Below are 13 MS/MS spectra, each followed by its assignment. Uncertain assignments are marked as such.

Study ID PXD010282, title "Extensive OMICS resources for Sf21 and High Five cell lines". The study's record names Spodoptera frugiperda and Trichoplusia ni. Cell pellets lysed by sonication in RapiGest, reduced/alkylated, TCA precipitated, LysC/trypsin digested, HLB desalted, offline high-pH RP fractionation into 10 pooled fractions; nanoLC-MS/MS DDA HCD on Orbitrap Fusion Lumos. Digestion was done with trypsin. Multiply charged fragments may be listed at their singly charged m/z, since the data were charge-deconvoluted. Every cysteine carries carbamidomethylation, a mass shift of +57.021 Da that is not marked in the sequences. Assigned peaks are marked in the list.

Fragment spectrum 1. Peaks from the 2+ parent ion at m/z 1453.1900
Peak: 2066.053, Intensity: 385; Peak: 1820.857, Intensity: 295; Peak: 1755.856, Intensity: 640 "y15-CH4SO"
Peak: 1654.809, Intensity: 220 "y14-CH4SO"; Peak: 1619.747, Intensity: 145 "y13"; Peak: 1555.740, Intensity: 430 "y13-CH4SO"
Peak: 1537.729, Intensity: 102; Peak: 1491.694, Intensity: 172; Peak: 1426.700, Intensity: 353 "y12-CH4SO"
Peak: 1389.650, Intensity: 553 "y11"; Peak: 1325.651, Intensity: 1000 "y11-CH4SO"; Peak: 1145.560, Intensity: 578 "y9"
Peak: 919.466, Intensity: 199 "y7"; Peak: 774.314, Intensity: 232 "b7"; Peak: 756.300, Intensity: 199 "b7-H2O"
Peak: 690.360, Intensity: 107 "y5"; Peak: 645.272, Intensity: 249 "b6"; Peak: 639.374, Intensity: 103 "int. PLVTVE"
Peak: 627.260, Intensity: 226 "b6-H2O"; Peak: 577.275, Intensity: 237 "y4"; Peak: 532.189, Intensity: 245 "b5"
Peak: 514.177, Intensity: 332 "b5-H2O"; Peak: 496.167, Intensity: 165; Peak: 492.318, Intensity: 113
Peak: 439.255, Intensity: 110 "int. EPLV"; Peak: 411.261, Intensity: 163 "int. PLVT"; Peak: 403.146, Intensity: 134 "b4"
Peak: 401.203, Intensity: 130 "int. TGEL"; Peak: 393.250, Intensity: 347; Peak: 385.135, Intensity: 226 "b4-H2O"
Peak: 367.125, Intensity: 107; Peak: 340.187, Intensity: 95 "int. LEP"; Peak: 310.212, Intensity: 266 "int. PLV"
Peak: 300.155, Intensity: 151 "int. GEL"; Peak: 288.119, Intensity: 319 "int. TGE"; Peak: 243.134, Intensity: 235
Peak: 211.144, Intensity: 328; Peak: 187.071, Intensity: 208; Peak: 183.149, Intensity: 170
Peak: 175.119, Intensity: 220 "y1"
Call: EDTGELEPLVTVETPM[+15.9949]PETQICLER isolated at M+3 (0.90)
Formula: C122H200N30O47S2

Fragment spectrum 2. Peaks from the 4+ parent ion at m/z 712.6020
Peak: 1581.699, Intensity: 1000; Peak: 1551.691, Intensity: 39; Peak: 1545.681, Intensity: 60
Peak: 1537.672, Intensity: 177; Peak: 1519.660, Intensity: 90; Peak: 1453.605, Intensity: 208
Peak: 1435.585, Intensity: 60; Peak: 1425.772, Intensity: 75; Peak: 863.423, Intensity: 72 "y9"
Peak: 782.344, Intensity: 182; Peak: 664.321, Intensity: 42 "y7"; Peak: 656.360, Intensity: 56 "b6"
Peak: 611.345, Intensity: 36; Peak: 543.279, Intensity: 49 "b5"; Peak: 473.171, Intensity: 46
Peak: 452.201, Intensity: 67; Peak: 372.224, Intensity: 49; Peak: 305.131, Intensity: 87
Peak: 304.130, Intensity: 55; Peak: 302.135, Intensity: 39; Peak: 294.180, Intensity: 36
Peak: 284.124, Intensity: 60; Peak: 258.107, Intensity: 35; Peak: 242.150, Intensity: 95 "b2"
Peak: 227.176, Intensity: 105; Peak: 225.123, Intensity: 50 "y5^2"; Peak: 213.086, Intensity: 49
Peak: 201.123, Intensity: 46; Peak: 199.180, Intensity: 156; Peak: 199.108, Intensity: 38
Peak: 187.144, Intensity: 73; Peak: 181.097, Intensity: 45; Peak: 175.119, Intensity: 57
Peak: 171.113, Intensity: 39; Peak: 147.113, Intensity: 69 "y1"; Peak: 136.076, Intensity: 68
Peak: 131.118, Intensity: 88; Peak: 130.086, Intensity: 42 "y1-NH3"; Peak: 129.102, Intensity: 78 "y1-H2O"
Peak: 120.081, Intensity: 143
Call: IQETALPTLLADPPQNMIAQSQSGTGK and a calcium ion in place of two protons (+37.947 Da), position not fixed by the fragments (0.40); or none of these (0.60)

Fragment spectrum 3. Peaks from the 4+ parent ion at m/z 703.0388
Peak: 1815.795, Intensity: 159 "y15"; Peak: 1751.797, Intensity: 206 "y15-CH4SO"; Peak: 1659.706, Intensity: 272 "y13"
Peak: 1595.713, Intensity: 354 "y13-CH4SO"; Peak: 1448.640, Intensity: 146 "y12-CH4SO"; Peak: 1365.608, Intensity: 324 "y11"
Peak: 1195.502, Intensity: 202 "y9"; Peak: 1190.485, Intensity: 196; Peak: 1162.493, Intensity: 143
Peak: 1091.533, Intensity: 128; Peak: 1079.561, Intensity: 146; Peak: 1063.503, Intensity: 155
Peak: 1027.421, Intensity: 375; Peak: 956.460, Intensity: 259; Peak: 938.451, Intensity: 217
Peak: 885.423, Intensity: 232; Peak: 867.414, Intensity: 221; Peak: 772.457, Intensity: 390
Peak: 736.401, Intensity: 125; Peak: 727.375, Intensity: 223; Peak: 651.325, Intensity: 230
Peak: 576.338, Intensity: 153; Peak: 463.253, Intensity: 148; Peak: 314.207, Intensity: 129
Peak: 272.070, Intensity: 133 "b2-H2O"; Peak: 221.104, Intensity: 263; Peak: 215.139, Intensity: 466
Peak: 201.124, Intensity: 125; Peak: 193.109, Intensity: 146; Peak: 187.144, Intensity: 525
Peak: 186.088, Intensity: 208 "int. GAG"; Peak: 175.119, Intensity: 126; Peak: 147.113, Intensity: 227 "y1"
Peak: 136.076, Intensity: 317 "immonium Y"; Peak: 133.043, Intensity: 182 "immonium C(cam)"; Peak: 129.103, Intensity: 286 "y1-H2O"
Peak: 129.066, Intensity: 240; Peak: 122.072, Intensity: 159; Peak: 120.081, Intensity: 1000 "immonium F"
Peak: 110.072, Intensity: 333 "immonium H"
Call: ECTGEQCGAGVFM[+15.9949]AVMEDRHYCGK isolated at M+1 (0.60); or none of these (0.40)

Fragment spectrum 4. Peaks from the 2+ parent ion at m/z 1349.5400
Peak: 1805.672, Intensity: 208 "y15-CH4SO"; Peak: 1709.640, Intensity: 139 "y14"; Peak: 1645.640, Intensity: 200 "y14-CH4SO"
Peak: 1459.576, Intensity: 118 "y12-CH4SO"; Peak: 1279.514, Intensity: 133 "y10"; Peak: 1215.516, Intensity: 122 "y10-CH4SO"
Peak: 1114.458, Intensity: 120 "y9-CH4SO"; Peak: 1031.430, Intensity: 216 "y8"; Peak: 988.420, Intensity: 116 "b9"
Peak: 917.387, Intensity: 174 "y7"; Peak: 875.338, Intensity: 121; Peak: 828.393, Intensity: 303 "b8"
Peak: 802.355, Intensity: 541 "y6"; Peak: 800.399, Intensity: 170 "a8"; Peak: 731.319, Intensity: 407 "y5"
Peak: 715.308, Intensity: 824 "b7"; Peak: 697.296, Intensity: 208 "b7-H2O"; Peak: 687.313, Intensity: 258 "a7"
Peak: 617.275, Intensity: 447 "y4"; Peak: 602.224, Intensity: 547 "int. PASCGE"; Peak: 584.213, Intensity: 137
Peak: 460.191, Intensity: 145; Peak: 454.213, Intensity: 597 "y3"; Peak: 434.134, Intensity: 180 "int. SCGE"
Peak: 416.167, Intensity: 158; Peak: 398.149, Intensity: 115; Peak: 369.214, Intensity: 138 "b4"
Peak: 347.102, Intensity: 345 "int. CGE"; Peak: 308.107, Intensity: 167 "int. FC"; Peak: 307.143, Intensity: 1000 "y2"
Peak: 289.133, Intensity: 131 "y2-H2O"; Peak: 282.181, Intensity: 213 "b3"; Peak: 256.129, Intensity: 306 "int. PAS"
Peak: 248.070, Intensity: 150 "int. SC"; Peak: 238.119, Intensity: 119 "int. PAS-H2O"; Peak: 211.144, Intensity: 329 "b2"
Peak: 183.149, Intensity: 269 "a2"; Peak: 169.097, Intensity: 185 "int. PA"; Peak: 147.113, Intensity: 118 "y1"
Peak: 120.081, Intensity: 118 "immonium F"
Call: LPASCGEICGEEDTM[+15.9949]NDANYFCK isolated at M+1 (0.99)
Formula: C109H165N29O43S4

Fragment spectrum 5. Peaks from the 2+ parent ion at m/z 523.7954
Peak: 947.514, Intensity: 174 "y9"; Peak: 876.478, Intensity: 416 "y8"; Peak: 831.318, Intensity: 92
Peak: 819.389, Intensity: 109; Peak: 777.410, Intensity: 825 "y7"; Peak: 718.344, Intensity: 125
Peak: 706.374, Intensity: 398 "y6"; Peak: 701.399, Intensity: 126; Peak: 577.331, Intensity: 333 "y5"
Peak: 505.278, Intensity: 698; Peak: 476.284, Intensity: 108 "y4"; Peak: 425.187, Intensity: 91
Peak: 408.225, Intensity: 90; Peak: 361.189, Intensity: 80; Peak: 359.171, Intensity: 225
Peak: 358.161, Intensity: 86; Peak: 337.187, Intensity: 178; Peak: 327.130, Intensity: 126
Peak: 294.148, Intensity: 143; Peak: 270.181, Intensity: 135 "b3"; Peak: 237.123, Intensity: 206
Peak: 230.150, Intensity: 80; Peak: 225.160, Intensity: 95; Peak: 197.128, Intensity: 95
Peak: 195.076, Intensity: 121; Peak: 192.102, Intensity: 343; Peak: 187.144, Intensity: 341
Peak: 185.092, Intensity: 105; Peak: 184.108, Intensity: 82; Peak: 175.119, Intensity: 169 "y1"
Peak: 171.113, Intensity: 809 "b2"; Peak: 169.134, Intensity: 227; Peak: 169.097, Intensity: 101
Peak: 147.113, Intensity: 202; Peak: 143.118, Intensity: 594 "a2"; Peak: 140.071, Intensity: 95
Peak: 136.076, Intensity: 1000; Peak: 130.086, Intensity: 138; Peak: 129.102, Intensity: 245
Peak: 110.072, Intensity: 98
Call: VAVAETSLTR (0.99)
Formula: C44H79N13O16; Mass error: -0.5 ppm

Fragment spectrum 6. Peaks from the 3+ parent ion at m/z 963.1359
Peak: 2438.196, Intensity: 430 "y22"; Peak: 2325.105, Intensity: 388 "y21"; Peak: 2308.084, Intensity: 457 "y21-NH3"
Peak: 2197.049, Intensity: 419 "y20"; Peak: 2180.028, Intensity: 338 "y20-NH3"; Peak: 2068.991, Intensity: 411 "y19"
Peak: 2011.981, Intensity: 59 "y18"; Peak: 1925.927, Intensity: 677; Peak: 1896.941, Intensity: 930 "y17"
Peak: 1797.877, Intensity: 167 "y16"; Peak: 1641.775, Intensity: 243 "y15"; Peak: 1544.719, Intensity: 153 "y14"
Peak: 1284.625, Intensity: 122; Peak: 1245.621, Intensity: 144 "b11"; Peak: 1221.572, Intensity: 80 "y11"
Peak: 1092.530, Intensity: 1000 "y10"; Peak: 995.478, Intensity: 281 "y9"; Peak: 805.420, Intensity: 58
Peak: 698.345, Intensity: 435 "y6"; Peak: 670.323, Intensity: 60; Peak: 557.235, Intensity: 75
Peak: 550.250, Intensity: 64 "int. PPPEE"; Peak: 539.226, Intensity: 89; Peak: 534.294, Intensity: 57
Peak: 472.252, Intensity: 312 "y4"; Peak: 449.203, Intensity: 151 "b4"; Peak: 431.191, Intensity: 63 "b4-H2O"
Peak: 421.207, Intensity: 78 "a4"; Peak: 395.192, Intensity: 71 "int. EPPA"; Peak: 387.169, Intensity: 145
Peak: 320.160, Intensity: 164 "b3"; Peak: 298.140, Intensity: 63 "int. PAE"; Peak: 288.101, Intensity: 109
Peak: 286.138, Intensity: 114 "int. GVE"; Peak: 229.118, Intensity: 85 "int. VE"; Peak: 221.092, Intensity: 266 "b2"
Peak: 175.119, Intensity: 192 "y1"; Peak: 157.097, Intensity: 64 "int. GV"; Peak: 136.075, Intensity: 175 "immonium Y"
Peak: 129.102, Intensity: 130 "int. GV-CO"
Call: YGVELQQGDVRPPPEEPPAEPEPAER isolated at M+1 (0.99)
Formula: C126H192N34O44; Protein: SFRICE_002609 (LOC118265212, A0A2H1VCR1)

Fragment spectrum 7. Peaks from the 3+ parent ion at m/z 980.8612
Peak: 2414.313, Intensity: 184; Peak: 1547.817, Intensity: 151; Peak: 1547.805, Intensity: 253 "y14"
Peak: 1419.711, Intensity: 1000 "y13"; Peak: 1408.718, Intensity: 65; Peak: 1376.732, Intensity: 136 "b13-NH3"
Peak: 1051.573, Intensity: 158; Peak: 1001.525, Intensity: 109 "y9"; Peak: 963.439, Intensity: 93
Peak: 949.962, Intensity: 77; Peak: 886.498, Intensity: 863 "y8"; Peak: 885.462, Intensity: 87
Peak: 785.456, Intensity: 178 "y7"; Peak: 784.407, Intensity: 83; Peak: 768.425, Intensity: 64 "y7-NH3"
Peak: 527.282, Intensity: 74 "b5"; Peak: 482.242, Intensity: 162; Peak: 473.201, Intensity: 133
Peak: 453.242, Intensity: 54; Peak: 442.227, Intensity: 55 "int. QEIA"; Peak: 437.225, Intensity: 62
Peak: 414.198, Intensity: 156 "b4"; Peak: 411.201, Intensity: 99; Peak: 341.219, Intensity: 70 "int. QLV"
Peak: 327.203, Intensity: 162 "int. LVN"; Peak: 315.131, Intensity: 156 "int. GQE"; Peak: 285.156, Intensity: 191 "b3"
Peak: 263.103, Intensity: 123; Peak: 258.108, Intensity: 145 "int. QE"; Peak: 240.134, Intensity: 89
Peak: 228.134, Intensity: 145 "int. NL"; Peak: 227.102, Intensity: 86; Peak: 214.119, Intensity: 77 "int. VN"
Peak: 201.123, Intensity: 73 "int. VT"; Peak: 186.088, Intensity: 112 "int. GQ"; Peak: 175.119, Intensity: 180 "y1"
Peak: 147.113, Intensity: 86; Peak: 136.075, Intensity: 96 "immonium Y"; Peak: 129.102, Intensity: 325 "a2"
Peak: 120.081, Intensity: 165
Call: VGQEIAEQLVNLVKPGTYN[+0.9840]TPLAEVTR (0.90)
Formula: C130H214N34O43; Mass error: +0.5 ppm

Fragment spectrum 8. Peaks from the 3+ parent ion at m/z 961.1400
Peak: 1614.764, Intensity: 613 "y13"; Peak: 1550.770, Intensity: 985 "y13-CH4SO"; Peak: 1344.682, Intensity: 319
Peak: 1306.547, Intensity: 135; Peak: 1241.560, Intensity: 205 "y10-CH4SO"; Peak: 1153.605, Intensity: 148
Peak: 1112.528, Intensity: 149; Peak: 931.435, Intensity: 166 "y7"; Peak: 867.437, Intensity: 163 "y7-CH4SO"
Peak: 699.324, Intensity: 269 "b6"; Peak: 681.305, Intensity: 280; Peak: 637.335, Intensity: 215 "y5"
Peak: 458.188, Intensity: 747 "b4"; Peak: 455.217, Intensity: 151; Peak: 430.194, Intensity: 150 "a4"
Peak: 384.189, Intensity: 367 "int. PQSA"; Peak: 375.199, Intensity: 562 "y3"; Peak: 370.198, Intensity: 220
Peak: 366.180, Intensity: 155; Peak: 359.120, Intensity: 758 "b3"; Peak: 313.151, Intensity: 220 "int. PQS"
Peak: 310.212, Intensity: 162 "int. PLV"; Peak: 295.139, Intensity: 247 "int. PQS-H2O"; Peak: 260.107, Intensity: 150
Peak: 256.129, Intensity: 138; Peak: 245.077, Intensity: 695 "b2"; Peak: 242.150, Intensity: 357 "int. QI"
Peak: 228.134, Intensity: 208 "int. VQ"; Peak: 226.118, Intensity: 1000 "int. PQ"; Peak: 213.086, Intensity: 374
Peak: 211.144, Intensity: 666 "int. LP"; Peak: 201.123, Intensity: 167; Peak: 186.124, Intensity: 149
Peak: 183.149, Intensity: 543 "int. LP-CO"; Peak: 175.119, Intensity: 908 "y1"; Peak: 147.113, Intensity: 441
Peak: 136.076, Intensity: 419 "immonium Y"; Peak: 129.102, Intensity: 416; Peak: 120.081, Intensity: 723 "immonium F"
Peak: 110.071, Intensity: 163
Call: DENVQILPQSAAPLVENMFM[+15.9949]YVAER isolated at M+1 (0.80); or none of these (0.20)

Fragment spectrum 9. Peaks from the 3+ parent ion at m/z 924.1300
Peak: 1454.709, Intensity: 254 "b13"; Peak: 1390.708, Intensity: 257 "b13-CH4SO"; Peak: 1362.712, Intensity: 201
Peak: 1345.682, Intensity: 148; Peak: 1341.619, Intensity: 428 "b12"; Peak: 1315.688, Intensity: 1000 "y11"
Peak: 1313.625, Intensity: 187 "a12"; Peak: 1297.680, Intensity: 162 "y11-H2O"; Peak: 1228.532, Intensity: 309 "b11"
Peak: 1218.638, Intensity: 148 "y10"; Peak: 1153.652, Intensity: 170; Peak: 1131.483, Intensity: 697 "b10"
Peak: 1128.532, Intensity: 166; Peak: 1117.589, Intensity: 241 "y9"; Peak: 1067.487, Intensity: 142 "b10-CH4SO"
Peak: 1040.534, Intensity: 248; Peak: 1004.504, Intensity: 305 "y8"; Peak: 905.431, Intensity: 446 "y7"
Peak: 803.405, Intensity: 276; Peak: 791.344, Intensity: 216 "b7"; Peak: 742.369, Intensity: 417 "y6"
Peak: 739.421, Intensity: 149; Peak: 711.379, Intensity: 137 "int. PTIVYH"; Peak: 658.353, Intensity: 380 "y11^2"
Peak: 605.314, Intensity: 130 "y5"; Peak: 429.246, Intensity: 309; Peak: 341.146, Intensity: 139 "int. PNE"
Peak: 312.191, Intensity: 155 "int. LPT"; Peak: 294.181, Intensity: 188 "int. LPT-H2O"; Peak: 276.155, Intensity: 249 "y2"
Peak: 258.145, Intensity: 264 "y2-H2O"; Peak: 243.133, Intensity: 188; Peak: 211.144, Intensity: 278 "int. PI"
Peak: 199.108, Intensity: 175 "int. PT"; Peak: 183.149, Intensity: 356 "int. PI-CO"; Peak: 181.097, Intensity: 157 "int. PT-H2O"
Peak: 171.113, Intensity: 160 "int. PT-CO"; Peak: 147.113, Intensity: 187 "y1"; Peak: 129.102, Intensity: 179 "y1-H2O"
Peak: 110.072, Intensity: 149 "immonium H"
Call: SSM[+15.9949]ANQRPNEPILPTIVYHTIDEK isolated at M+1 (0.90)
Formula: C120H193N33O40S

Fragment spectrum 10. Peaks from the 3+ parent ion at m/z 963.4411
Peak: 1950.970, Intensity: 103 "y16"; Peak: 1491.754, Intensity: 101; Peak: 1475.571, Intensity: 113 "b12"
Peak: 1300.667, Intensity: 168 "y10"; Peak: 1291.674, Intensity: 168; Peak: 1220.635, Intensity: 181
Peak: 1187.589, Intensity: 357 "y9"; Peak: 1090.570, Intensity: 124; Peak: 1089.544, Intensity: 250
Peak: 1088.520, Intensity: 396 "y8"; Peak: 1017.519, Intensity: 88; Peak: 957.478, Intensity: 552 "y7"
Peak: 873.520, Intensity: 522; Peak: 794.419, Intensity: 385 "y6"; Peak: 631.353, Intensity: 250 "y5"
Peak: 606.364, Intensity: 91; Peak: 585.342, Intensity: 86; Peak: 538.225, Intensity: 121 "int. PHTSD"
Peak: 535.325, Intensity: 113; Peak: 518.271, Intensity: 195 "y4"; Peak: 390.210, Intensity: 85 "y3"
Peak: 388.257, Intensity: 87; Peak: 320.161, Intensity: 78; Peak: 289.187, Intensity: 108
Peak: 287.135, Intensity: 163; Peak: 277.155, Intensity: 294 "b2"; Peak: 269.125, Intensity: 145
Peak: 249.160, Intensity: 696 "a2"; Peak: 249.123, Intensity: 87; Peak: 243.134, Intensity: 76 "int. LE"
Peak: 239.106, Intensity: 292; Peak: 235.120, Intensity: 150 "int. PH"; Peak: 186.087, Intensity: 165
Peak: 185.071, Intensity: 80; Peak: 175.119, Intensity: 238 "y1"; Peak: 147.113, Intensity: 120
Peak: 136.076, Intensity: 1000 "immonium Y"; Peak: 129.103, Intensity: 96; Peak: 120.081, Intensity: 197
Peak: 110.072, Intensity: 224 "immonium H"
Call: YLEECNEPHTSDILVMYYLQQSR (0.99)
Formula: C126H190N32O42S2; Mass error: -4.9 ppm

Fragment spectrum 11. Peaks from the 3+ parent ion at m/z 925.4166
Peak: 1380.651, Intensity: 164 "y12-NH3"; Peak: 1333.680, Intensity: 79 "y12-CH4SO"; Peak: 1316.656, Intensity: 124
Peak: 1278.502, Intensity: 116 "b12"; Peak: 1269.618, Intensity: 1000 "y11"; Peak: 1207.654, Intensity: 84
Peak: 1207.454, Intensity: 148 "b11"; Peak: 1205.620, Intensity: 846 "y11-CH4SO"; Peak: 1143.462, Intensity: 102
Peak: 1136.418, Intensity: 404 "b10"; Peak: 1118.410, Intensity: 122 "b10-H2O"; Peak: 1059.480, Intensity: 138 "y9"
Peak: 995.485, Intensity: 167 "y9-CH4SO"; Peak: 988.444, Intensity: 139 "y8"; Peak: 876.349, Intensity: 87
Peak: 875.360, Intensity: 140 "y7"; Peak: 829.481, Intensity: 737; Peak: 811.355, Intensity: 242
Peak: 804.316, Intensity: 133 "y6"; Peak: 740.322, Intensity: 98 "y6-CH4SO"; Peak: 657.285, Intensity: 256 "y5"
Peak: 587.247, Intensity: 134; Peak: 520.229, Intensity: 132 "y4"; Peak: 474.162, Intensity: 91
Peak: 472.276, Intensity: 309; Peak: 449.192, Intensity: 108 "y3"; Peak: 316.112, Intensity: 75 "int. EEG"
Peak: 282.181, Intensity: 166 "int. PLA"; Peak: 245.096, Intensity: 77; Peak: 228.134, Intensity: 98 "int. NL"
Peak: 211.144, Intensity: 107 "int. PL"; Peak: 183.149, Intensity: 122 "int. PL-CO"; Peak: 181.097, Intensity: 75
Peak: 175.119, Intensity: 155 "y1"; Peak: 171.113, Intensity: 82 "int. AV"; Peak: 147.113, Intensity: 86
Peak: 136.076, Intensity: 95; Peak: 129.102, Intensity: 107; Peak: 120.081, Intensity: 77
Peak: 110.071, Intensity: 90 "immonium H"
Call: MPDNLSM[+31.9898]EEGAAVQPLAIAM[+15.9949]HACNR (0.45); or M[+31.9898]PDNLSMEEGAAVQPLAIAM[+15.9949]HACNR (0.40); or none of these (0.15)
These differ only in where the modification sits.

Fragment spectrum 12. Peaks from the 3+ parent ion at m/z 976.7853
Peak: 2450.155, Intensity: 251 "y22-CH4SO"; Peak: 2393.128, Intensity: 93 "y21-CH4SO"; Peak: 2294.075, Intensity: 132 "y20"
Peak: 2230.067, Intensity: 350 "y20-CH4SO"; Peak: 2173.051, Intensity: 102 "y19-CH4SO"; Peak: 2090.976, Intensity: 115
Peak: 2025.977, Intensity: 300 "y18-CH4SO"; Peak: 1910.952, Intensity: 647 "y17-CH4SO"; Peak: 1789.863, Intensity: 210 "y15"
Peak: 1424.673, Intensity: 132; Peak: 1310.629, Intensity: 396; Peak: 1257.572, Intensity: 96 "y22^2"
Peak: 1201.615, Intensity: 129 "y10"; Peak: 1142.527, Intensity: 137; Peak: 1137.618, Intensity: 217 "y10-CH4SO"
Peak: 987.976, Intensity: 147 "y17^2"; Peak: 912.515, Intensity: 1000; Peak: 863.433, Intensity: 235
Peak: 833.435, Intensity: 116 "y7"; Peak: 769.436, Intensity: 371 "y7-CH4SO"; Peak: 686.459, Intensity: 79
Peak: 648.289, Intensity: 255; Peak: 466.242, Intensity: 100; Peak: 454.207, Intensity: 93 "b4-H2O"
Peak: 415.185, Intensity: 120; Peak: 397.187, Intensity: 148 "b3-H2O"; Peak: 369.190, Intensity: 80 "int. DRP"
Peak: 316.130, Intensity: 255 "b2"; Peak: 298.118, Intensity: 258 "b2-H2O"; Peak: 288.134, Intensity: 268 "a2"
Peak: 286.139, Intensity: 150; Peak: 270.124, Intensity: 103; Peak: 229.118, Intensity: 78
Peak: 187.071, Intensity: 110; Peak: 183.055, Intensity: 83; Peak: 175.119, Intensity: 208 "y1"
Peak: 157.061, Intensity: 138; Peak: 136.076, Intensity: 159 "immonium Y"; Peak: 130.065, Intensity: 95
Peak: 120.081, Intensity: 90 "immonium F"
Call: EWVGYGFN[+0.9840]GQPNYVDRPDFPM[+15.9949]PAVR (0.85); or none of these (0.15)
Formula: C134H186N34O39S; Mass error: +0.1 ppm; Protein: Cytochrome c oxidase subunit 4 (LOC118277424, A0A2H1W2G2)

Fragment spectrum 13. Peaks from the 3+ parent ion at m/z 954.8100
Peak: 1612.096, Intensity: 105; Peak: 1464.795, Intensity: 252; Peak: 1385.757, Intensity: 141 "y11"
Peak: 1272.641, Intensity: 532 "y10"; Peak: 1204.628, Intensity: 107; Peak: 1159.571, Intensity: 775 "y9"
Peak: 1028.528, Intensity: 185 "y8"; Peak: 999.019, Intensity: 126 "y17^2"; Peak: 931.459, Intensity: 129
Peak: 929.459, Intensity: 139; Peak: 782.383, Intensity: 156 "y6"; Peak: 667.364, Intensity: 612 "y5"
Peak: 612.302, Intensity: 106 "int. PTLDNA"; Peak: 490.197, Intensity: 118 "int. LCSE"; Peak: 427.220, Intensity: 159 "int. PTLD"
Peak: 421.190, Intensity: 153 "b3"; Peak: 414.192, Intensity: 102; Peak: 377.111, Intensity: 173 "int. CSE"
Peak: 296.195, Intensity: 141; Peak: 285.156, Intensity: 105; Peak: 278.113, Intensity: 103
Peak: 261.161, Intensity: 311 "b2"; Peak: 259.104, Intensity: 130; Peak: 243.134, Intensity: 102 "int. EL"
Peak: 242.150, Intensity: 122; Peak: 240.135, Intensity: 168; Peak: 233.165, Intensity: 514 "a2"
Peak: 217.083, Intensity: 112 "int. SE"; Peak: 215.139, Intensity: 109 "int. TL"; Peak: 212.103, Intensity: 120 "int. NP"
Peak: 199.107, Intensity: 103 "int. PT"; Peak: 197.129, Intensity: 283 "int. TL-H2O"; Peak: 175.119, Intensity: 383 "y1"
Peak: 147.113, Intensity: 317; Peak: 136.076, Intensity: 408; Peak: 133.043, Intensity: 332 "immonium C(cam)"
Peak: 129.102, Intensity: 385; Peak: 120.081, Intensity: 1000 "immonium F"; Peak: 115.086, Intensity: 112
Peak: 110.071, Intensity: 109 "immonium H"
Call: FLCSELNPTLDNAIIMFVDHQVQR isolated at M+2 (0.90)
Formula: C126H198N34O38S2